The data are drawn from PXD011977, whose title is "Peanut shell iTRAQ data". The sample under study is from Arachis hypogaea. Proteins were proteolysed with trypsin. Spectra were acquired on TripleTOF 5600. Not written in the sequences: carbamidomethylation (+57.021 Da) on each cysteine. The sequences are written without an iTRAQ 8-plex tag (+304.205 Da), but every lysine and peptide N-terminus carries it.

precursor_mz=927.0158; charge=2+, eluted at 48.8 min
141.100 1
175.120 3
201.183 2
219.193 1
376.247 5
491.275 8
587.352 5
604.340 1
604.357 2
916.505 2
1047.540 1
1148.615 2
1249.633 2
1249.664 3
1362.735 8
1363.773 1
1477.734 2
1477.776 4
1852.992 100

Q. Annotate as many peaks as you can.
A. 175.120 = y1 +R, 587.352 = y5, 916.505 = y8 +SIE, 1047.540 = y9 +M, 1148.615 = y10 +T, 1249.633 = y11 +T, 1362.735 = y12 +L, 1477.776 = y13 +D, 376.247 = b1 +A, 491.275 = b2 +D, 604.357 = b3 +L, 1852.992 = precursor

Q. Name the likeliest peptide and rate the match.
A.
1. ADLTTMSIEGLLER	0.99

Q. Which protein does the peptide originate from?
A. threonine--tRNA ligase (Ahy_A05g025339, A0A445D857), residues 692 to 705; it is shared, with other genes numbering 2.

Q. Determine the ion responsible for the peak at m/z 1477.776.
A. Peak m/z 1477.776 -> y13: the last 13 residues (DLTTMSIEGLLER), charge 1+.

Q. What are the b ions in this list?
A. b1, b2 and b3.